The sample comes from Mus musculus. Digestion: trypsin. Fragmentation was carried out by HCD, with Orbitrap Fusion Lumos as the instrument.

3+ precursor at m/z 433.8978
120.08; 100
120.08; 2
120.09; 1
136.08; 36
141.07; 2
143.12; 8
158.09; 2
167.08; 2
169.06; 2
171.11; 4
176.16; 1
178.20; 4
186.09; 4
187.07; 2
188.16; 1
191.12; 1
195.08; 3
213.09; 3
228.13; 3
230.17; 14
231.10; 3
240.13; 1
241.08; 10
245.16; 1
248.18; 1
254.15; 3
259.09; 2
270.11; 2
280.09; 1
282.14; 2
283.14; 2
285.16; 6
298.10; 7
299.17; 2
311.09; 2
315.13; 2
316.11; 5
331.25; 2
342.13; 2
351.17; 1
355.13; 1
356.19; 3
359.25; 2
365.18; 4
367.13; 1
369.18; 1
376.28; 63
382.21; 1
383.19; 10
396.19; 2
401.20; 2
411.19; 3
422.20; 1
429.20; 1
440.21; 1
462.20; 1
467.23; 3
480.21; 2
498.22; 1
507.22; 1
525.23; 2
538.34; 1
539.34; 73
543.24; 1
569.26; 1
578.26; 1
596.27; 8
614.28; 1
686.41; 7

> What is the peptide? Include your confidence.
EEGLNAFYK(+229.16) [0.99]

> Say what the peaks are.
120.08 is immonium F, 136.08 is immonium Y, 143.12 is int. GL-CO, 158.09 is int. NA-CO, 169.06 is int. EG-H2O, 171.11 is int. GL, 186.09 is int. NA, 187.07 is int. EG, 228.13 is int. LN, 230.17 is tag ion, 231.10 is a2, 241.08 is b2-H2O, 259.09 is b2, 285.16 is int. GLN, 298.10 is b3-H2O, 299.17 is int. LNA, 316.11 is b3, 356.19 is int. GLNA, 359.25 is y1-NH3, 376.28 is y1, 401.20 is a4, 411.19 is b4-H2O, 429.20 is b4, 525.23 is b5-H2O, 539.34 is y2, 543.24 is b5, 596.27 is b6-H2O, 614.28 is b6, 686.41 is y3

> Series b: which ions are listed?
b2, b3, b4, b5 and b6.